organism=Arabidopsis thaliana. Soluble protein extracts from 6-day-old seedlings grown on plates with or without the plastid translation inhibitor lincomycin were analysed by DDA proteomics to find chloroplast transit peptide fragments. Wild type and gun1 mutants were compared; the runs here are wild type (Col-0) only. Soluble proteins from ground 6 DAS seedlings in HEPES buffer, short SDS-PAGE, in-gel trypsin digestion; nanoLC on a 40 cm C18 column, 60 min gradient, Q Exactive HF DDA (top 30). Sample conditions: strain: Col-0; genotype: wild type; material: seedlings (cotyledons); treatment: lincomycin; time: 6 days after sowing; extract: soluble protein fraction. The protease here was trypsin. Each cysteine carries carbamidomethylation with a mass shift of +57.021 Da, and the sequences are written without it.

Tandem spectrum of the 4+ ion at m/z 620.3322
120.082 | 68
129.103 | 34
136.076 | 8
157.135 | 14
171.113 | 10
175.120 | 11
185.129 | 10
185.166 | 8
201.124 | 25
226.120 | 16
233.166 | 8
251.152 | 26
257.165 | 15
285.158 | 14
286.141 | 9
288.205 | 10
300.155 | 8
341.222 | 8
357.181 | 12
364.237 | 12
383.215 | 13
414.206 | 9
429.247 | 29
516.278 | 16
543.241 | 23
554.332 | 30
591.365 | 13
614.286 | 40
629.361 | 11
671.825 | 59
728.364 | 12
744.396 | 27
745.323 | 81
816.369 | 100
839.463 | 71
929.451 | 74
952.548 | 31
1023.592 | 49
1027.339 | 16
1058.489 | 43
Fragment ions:
- 816.369: y7
- 745.323: y6
- 929.451: y8
- 839.463: b9
- 671.825: y13 2+
- 1023.592: b11
- 1058.489: y9
- 614.286: y5
- 952.548: b10
- 554.332: b6
- 543.241: y4
- 285.158: internal-LGGG
- 157.135: internal-AI-CO
- 383.215: y3
- 728.364: y14 2+
- 357.181: internal-AIDG
- 175.120: y1
- 171.113: internal-VA
- 185.129: internal-AI
- 286.141: internal-IDG
- 300.155: internal-AID
Ranked matches:
1. KPSVAAIDGLALGGGLELAMACHAR [99%]
Mods: only the fixed ones
Bonds covered: 13 of 24
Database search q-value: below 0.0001